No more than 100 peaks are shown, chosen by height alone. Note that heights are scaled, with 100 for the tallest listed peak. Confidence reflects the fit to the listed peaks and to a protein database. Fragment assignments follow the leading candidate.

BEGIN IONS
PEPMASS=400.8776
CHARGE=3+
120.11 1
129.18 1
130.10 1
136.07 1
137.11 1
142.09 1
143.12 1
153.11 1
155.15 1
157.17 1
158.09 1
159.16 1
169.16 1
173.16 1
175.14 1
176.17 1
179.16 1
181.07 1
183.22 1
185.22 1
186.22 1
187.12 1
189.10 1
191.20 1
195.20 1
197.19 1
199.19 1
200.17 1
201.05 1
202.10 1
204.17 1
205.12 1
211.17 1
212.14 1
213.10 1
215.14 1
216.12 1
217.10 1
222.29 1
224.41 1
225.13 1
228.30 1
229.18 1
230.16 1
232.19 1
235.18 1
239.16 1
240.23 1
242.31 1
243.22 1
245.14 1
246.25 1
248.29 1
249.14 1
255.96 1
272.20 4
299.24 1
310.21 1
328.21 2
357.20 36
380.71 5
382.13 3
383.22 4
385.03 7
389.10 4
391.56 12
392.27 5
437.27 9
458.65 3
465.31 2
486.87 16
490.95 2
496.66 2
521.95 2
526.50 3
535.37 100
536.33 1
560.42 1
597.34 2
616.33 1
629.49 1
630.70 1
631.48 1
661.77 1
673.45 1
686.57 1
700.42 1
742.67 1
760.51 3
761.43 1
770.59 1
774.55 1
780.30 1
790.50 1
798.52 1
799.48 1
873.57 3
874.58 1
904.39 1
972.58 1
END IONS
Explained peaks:
| m/z | ion |
|---|---|
| 272.20 | y2 |
| 328.21 | b3 |
| 357.20 | y9(3+) |
| 380.71 | y6(2+) |
| 392.27 | y3-17 |
| 437.27 | y7(2+) |
| 486.87 | y8(2+) |
| 526.50 | y9-18(2+) |
| 535.37 | y9(2+) |
| 597.34 | y5 |
| 760.51 | y6 |
| 761.43 | y6+i |
| 873.57 | y7 |
| 874.58 | y7+i |
Candidate: MPVIYSTHPR [very strong]
Chemical formula: C54H85N15O14S
Matched intensity: 72%
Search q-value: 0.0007
From protein: Capsular polysaccharide synthesis enzyme CapG (capG, A0A0H3K5M7)
Protein positions: 232-241
Protein's organism: Staphylococcus aureus
Neutral mass: 1199.611 Da
Order taken from the database: S6-H8, P9-R10

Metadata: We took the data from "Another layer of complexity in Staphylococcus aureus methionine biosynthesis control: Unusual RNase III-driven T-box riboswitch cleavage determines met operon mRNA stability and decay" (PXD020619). The sample originates from Staphylococcus aureus subsp. aureus str. Newman. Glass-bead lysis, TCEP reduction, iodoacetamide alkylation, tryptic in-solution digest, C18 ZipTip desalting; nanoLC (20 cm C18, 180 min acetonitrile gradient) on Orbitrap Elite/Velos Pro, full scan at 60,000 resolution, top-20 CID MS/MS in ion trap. Recorded for this sample: strain: Newman; material: cells; medium: chemically defined medium without methionine; treatment: methionine addition after methionine deprivation; dose: 10 mM methionine. The digesting enzyme was trypsin. Fragment m/z values are accurate only to about 0.5.